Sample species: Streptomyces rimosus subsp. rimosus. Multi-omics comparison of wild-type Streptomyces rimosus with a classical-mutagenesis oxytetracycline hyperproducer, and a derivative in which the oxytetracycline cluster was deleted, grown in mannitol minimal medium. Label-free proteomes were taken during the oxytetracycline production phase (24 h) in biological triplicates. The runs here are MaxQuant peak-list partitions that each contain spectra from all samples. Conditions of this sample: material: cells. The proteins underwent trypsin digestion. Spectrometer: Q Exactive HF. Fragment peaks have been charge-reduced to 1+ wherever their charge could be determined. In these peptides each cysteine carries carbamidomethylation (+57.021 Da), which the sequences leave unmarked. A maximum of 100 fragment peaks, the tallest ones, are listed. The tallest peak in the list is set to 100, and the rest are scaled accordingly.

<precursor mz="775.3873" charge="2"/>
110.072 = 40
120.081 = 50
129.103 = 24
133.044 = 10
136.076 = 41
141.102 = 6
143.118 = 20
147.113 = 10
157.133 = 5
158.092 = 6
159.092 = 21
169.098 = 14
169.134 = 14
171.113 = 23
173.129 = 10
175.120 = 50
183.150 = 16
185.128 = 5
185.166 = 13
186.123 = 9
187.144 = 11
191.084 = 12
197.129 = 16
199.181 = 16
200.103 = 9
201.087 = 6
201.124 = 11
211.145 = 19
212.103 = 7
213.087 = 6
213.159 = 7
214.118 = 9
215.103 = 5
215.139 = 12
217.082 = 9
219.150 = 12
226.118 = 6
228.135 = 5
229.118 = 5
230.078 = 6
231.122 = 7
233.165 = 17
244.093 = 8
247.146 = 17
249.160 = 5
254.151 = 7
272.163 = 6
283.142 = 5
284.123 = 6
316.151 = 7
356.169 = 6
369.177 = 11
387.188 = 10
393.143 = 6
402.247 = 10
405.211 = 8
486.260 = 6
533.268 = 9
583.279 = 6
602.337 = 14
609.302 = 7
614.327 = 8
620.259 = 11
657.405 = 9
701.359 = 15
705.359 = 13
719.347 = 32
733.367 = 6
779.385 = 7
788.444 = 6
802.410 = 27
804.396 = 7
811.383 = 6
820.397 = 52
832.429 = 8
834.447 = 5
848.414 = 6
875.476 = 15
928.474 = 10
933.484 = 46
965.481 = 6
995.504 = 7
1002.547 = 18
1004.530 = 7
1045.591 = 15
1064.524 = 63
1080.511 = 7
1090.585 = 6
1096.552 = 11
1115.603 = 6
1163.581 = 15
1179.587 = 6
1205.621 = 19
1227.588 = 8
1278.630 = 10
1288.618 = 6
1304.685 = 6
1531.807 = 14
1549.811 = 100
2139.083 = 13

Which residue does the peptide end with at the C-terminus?
R = arginine.

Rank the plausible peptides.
{"GLTDVMLTWQTER": 0.99}

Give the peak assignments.
y8 1064.524
y6 820.397
y1 175.120
y7 933.484
y5 719.347
b2 171.113
immonium W 159.092
a2 143.118
y9 1163.581
b4-H2O 369.177
b4 387.188
y10 1278.630
y4 533.268
y3 405.211
int TDV 316.151
b3-H2O 254.151
b3 272.163
y1-NH3 158.092
b5 486.260

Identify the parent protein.
Probable DNA ligase (lig, A0ABY3ZCL1), residues 431 to 443.

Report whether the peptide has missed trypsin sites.
None.